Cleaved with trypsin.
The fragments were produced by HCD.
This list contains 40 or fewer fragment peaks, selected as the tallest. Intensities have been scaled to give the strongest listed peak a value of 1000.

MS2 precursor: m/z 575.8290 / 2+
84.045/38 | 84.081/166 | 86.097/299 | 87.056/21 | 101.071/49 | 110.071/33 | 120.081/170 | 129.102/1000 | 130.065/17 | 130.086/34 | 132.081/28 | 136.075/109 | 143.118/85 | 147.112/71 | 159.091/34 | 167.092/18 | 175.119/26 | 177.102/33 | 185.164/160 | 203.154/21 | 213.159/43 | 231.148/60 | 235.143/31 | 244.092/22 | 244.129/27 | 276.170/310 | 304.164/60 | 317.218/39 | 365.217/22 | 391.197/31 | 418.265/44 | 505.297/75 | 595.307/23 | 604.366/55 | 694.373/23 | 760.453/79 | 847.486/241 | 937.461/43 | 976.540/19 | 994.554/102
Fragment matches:
- 147.112: y1
- 317.218: y3
- 418.265: y4
- 505.297: y5
- 604.366: y6
- 760.453: y8
- 847.486: y9
- 994.554: y10
- 304.164: b2
- 391.197: b3
- 130.086: y1-NH3
- 976.540: y10-H2O
- 129.102: a1
- 276.170: a2
- 244.129: int SGV
- 84.081: imm. K-NH3
- 86.097: imm. L/I
- 120.081: imm. F
Suggested sequence: [+57.0215]-VFSGVVSTGLK
Match probability: 85%
Competing matches: none
Mods: carbamidomethylation on the N-terminus
Calculated monoisotopic mass: 1149.6394 Da
Precursor error: +3.5 ppm
Share of listed intensity explained: 75%
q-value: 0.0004